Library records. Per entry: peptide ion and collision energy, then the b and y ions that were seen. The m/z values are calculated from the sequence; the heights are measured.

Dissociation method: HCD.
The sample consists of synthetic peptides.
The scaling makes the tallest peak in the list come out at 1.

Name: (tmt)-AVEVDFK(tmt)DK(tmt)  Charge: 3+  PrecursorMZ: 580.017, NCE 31
301.2073 | 0.09 <b1>
376.2757 | 0.20 <y1>
400.2757 | 0.07 <b2>
424.7839 | 0.03 <y3^2>
491.3027 | 0.04 <y2>
498.3181 | 1.00 <y4^2>
529.3184 | 0.08 <b3>
555.8316 | 0.03 <y5^2>
605.3658 | 0.11 <y6^2>
624.3737 | 0.05 <b7^2>
628.3867 | 0.03 <b4>
669.8871 | 0.08 <y7^2>
681.8871 | 0.28 <b8^2>
719.4213 | 0.13 <y8^2>
743.4137 | 0.47 <b5>
995.6290 | 0.01 <y4>

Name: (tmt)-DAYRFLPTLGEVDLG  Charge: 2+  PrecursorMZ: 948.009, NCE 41
189.1234 | 0.28 <y2>
345.1971 | 0.60 <b1>
416.2343 | 0.37 <b2>
546.8056 | 0.17 <b7^2>
579.2976 | 0.32 <b3>
597.3295 | 0.44 <b8^2>
653.8715 | 0.21 <b9^2>
682.3822 | 0.69 <b10^2>
735.3987 | 0.25 <b4>
746.9035 | 1.00 <b11^2>
796.4377 | 0.08 <b12^2>
853.9512 | 0.52 <b13^2>
882.4671 | 0.16 <b5>
995.5512 | 0.14 <b6>
1193.6516 | 0.08 <b8>
1479.7842 | 0.06 <y13>
1492.7998 | 0.15 <b11>
1550.8213 | 0.08 <y14>

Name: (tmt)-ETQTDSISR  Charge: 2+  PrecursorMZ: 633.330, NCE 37
175.1190 | 0.39 <y1>
262.1510 | 0.07 <y2>
359.2128 | 0.24 <b1>
460.2605 | 0.10 <b2>
462.2671 | 0.96 <y4>
577.2940 | 0.06 <y5>
588.3190 | 0.22 <b3>
678.3417 | 0.05 <y6>
689.3668 | 0.10 <b4>
804.3937 | 1.00 <b5>
806.4003 | 0.09 <y7>
891.4257 | 0.59 <b6>
907.4479 | 0.41 <y8>
1004.5098 | 0.15 <b7>
1091.5417 | 0.19 <b8>

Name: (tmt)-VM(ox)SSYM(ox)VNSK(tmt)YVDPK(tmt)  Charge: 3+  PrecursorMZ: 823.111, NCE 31
329.2386 | 0.07 <b1>
376.2757 | 0.02 <y1>
473.3285 | 1.00 <y2>
588.3555 | 0.05 <y3>
647.8922 | 0.02 <y7^2>
687.4238 | 0.02 <y4>
809.4227 | 0.02 <b10^2>
813.4014 | 0.02 <b5>
850.4872 | 0.02 <y5>
940.4885 | 0.02 <b12^2>
998.0020 | 0.38 <b13^2>

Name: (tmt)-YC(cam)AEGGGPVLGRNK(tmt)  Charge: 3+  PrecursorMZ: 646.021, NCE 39
323.7135 | 0.05 <y3^2>
352.2242 | 0.11 <y4^2>
376.2757 | 0.45 <y1>
393.2336 | 0.68 <b1>
408.7663 | 0.10 <y5^2>
490.3187 | 0.52 <y2>
506.8269 | 0.14 <y7^2>
535.3376 | 0.10 <y8^2>
553.2642 | 0.44 <b2>
563.8483 | 0.10 <y9^2>
592.3591 | 0.83 <y10^2>
624.3013 | 0.33 <b3>
656.8804 | 0.20 <y11^2>
692.3989 | 0.39 <y12^2>
703.4412 | 0.19 <y4>
723.8717 | 0.13 <b12^2>
753.3439 | 0.40 <b4>
772.4142 | 0.72 <y13^2>
780.8931 | 0.06 <b13^2>
810.3654 | 0.12 <b5>
816.5253 | 0.11 <y5>
867.3868 | 0.21 <b6>
915.5937 | 0.02 <y6>
924.4083 | 1.00 <b7>
1012.6465 | 0.08 <y7>
1021.4611 | 0.03 <b8>
1069.6680 | 0.04 <y8>
1120.5294 | 0.18 <b9>
1126.6895 | 0.05 <y9>
1183.7108 | 0.16 <y10>
1233.6135 | 0.02 <b10>
1312.7534 | 0.05 <y11>
1383.7905 | 0.04 <y12>

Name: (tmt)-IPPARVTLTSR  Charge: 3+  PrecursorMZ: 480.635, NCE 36
175.1190 | 0.28 <y1>
262.1510 | 0.04 <y2>
343.2543 | 0.70 <b1>
363.1987 | 0.11 <y3>
382.7527 | 0.15 <b5^2>
416.7536 | 0.02 <y7^2>
432.2869 | 0.01 <b6^2>
440.3070 | 0.05 <b2>
452.2722 | 0.01 <y8^2>
476.2827 | 0.14 <y4>
482.8107 | 0.07 <b7^2>
500.7986 | 0.07 <y9^2>
539.3527 | 0.09 <b8^2>
549.3250 | 1.00 <y10^2>
577.3304 | 0.30 <y5>
589.8766 | 0.11 <b9^2>
608.3969 | 0.08 <b4>
633.3926 | 0.12 <b10^2>
676.3988 | 0.23 <y6>
1000.5898 | 0.01 <y9>
1097.6426 | 0.01 <y10>

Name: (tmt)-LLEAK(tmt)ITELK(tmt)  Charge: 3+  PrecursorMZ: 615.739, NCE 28
343.2543 | 0.55 <b1>
376.2757 | 0.27 <y1>
456.3383 | 0.27 <b2>
489.3598 | 0.45 <y2>
507.3416 | 0.55 <b5^2>
563.8837 | 0.55 <b6^2>
585.3809 | 0.45 <b3>
595.3997 | 0.18 <y6^2>
614.4075 | 0.27 <b7^2>
618.4024 | 0.27 <y3>
630.9182 | 0.82 <y7^2>
656.4180 | 0.09 <b4>
678.9288 | 0.55 <b8^2>
695.4395 | 0.55 <y8^2>
719.4501 | 0.64 <y4>
735.4708 | 0.27 <b9^2>
751.9816 | 1.00 <y9^2>
832.5341 | 0.36 <y5>

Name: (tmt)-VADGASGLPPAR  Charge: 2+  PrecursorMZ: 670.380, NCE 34
175.1190 | 0.45 <y1>
246.1561 | 0.02 <y2>
329.2386 | 0.57 <b1>
343.2088 | 0.06 <y3>
400.2757 | 0.22 <b2>
440.2616 | 0.48 <y4>
515.3027 | 1.00 <b3>
553.3456 | 0.05 <y5>
572.3242 | 0.07 <b4>
610.3671 | 0.08 <y6>
643.3613 | 0.11 <b5>
697.3992 | 0.09 <y7>
730.3933 | 0.07 <b6>
768.4363 | 0.04 <y8>
787.4147 | 0.37 <b7>
825.4577 | 0.82 <y9>
900.4988 | 0.56 <b8>
940.4847 | 0.14 <y10>
997.5516 | 0.02 <b9>
1011.5218 | 0.35 <y11>
1165.6415 | 0.05 <b11>

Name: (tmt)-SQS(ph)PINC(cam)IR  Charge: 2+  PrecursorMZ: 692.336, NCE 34
175.1190 | 0.59 <y1>
288.2030 | 0.12 <y2>
317.2022 | 0.31 <b1>
445.2608 | 0.22 <b2>
448.2337 | 0.15 <y3>
562.2766 | 0.18 <y4>
772.4134 | 1.00 <y6>
822.3960 | 0.07 <b5>